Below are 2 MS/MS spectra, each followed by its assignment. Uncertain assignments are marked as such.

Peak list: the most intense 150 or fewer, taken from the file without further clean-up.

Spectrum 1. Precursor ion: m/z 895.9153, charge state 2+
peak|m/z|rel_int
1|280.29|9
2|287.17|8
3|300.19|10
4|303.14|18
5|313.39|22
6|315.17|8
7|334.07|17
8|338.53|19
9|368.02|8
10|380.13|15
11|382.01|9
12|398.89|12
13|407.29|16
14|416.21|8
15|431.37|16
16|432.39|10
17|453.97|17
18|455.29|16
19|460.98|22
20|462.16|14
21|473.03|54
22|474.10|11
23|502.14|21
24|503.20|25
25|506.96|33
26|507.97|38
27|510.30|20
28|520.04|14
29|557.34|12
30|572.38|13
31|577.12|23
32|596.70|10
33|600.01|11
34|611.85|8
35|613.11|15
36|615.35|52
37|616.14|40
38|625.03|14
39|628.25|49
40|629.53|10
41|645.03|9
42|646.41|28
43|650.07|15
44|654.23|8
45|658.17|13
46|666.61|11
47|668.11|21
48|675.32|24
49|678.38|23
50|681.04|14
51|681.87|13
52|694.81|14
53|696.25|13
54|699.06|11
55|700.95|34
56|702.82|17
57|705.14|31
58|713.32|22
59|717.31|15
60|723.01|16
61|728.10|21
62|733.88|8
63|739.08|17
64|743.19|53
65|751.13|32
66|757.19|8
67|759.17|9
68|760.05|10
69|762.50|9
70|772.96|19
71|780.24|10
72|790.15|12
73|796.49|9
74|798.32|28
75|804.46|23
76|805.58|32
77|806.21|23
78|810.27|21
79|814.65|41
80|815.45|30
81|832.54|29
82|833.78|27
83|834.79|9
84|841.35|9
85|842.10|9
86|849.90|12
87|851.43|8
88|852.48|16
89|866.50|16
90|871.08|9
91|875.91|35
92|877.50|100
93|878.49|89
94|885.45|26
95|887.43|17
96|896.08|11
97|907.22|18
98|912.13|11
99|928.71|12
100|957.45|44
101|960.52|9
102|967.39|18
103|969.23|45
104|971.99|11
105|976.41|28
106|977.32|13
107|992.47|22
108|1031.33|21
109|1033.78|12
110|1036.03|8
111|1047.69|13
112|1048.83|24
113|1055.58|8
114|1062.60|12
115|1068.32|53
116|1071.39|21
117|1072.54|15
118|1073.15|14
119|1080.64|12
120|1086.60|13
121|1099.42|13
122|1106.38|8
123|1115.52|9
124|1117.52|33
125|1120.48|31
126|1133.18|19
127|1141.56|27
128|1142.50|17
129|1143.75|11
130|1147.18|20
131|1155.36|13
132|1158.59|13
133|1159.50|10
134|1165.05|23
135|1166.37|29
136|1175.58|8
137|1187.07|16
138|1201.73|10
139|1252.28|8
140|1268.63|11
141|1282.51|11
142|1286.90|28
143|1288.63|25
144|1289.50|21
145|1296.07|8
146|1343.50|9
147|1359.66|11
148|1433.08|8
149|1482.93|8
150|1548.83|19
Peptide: NQDM(+15.99)SGQQAAQLAQQR at M+1 50% or NQDM(+15.99)SGQ(+0.98)QAAQLAQQR 5% or NQDM(+15.99)SGQQ(+0.98)AAQLAQQR 5% or other 40%
A deamidated peptide is hard to tell from a heavier isotope of the unmodified one.
Fragment matches for the leading candidate: 303.14 is y2 | 431.37 is y3 | 502.14 is y4 | 615.35 is y5 | 743.19 is y6 | 814.65 is y7 | 885.45 is y8 | 1141.56 is y10 | 600.01 is y11^2 | 976.41 is b9 | 1175.58 is b11 | 1288.63 is b12 | 1359.66 is b13 | 759.17 is b7-18 | 977.32 is b9 M+1 | 1142.50 is y10 M+1 | 1289.50 is b12 M+1

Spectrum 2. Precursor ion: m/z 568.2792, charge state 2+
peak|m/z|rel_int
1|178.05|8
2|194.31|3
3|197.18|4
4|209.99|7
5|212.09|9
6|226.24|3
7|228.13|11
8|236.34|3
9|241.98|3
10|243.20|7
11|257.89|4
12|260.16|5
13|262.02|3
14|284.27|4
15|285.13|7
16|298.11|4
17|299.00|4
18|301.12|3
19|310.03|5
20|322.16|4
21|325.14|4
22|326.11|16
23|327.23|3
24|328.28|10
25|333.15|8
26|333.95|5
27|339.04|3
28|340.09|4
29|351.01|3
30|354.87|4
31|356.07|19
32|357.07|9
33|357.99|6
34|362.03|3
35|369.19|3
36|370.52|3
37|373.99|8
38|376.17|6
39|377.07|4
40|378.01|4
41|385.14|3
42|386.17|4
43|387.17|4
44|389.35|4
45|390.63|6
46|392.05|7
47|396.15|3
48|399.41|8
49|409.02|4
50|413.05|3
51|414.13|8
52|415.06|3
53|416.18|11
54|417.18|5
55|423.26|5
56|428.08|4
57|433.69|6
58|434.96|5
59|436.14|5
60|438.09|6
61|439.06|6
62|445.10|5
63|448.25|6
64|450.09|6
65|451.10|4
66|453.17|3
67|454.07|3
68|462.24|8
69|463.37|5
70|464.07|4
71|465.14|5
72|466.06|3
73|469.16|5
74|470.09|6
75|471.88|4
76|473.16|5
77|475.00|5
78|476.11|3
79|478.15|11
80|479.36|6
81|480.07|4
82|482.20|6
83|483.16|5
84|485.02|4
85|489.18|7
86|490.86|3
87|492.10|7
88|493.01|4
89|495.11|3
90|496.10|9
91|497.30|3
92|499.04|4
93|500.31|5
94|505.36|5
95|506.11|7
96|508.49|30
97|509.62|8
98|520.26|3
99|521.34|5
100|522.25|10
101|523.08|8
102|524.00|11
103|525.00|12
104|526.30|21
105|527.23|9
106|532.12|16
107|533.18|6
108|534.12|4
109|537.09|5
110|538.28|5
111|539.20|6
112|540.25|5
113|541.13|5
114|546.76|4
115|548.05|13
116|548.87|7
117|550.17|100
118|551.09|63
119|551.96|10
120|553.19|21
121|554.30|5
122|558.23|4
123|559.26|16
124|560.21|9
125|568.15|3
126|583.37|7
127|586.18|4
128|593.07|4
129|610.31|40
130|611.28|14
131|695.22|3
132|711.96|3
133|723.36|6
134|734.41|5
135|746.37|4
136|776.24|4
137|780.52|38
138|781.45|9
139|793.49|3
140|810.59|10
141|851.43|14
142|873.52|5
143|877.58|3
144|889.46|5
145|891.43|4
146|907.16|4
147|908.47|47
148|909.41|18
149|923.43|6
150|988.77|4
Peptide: GGIGAGLGGGLC(+47.98)R 90%
Calculated mass: 1134.5452 Da
Source protein: BTB/POZ domain-containing protein KCTD5 (KCTD5, Q9NXV2)
Position in protein: 14-26
Fragment matches: 326.11 is y2 | 496.10 is y4 | 553.19 is y5 | 610.31 is y6 | 723.36 is y7 | 780.52 is y8 | 851.43 is y9 | 908.47 is y10 | 228.13 is b3 | 285.13 is b4 | 356.07 is b5 | 526.30 is b7 | 583.37 is b8 | 810.59 is b11 | 478.15 is y4-18 | 328.28 is a5 | 559.26 is parent-18^2 | 527.23 is b7 M+1 | 554.30 is y5 M+1 | 611.28 is y6 M+1 | 781.45 is y8 M+1 | 909.41 is y10 M+1

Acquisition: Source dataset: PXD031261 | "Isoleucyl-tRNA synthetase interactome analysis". The sample was prepared from Homo sapiens. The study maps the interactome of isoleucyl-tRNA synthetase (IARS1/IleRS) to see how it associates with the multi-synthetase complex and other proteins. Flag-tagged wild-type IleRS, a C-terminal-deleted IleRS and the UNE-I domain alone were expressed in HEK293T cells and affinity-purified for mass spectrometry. The sample: strain: HEK293T; material: cells; extract: anti-Flag affinity purification eluate, in-gel tryptic digest. Proteolysis: trypsin. Instrument = Orbitrap Fusion Lumos; fragmentation = CID. Expect fragment mass errors of up to 0.5 m/z.